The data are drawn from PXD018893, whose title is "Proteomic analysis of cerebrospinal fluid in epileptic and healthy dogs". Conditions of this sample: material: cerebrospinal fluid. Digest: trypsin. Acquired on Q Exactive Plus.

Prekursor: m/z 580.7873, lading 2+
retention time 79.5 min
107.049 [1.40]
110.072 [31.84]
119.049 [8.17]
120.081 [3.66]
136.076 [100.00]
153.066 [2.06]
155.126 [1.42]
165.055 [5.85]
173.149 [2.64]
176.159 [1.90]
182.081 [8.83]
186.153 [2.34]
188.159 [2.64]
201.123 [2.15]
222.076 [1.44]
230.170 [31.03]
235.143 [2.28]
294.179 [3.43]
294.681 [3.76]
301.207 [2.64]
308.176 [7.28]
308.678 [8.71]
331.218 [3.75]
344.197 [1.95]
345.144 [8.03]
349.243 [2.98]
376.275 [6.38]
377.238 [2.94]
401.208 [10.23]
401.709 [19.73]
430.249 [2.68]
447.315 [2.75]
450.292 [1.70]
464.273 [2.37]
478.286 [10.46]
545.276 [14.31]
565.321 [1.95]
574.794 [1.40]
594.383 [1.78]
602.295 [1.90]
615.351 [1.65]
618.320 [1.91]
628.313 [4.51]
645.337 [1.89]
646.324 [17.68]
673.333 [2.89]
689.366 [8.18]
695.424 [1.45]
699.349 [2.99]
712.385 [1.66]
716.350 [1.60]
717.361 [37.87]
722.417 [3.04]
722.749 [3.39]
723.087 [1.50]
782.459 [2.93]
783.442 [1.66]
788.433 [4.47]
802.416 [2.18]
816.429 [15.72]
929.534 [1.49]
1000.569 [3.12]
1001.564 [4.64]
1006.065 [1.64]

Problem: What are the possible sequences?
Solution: [TMT6plex]-AEDTAVYY (confidence 0.99)

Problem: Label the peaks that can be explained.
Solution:
136.076  Y immonium
182.081  y1
230.170  cleaved tag
301.207  b1
345.144  y2
430.249  b2
545.276  b3
628.313  b4-H2O
646.324  b4
689.366  a5
699.349  b5-H2O
717.361  b5
788.433  a6
816.429  b6

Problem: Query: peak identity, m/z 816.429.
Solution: The peak at m/z 816.429 comes from b6, that is, the first 6 residues (AEDTAV), charge 1+.

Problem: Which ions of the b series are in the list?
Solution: b1, b2, b3, b4, b5 and b6.